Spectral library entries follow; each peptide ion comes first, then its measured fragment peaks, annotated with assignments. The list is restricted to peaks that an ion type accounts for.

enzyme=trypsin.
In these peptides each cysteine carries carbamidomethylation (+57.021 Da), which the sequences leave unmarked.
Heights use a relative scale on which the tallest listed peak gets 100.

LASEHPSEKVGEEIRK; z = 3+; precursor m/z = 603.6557
129.102	72 "y1-H2O"
130.086	18 "y1-NH3"
147.113	59 "y1"
157.133	62 "a2"
185.128	51 "b2"
254.148	13 "b3-H2O"
272.162	6 "b3"
354.140	25 "internal SEH"
415.741	7 "y7(2+)"
416.297	18 "y3"
490.238	6 "b9(2+)"
510.264	17 "a5"
538.263	25 "b5"
539.782	7 "b10(2+)"
540.284	8 "b10(2+)+i"
542.281	36 "y14(3+)"
545.340	8 "y4"
565.962	13 "y15(3+)"
597.648	15 "precursor-H2O(3+)"
636.351	100 "y11(2+)"
695.867	17 "y12-H2O(2+)"
704.875	26 "y12(2+)"
731.402	78 "y6"
812.918	76 "y14(2+)"
830.469	22 "y7"
848.435	58 "y15(2+)"
851.386	8 "b8"
979.481	14 "b9"
1271.704	30 "y11"
Est. probability: 99%

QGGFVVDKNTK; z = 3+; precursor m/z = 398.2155
84.045	46 "immonium Q-NH3"
84.081	38 "immonium K-NH3"
87.056	5 "immonium N"
88.040	2 "immonium D"
101.071	13 "a1"
115.050	3 "internal GG"
120.081	100 "immonium F"
129.102	48 "y1-H2O"
130.086	15 "y1-NH3"
147.113	24 "y1"
168.078	2 "b2-H2O"
169.061	36 "b2-NH3"
171.149	20 "internal VV-CO"
177.102	33 "internal GF-CO"
186.086	2 "b2"
187.107	3 "internal VD-CO"
199.143	10 "internal VV"
205.097	15 "internal GF"
215.103	4 "internal VD"
230.149	3 "y2-H2O"
237.139	8 "y4-NH3(2+)"
244.129	9 "internal DK"
245.652	8 "y4(2+)"
248.160	4 "y2"
262.117	11 "internal GGF"
303.166	17 "y5(2+)"
304.164	4 "internal GFV"
317.512	2 "y8(3+)"
352.700	46 "y6(2+)"
361.186	2 "internal GGFV"
362.203	23 "y3"
372.165	39 "b4-H2O"
373.150	26 "b4-NH3"
392.212	13 "precursor-H2O(3+)"
402.234	44 "y7(2+)"
457.240	3 "internal VDKN"
471.234	39 "b5-H2O"
475.767	15 "y8(2+)"
489.243	2 "b5"
490.298	24 "y4"
504.282	16 "y9(2+)"
532.787	17 "y10(2+)"
570.297	4 "b6-H2O"
587.311	10 "y5-H2O"
605.324	77 "y5"
687.362	3 "y6-NH3"
704.394	57 "y6"
803.452	9 "y7"
Est. probability: 99%